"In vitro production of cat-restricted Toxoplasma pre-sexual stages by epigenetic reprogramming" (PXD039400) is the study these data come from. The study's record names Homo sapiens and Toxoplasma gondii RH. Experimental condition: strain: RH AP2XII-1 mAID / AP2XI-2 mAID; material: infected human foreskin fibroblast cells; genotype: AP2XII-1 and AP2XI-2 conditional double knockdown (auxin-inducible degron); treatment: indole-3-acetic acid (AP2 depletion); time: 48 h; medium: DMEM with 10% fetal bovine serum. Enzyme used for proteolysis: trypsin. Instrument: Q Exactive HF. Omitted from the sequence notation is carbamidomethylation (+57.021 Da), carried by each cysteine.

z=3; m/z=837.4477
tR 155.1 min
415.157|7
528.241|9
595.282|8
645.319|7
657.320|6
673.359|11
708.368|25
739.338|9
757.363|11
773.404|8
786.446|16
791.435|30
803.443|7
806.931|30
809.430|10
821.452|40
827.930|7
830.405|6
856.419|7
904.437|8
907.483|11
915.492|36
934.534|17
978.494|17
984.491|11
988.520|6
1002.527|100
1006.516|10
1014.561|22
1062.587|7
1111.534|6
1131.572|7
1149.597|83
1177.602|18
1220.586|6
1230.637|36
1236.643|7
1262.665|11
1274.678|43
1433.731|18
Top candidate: TLNHELILQSSPYVELQQQAAK - 99%
Formula: C111H180N30O36
Assigned peaks: b5 at 595.28, y6 at 673.36, b6 at 708.37, y7 at 786.45, b7-H2O at 803.44, b7 at 821.45, y8 at 915.49, b8 at 934.53, y9 at 1014.56, b9 at 1062.59, y10 at 1177.60, b11 at 1236.64, y11 at 1274.68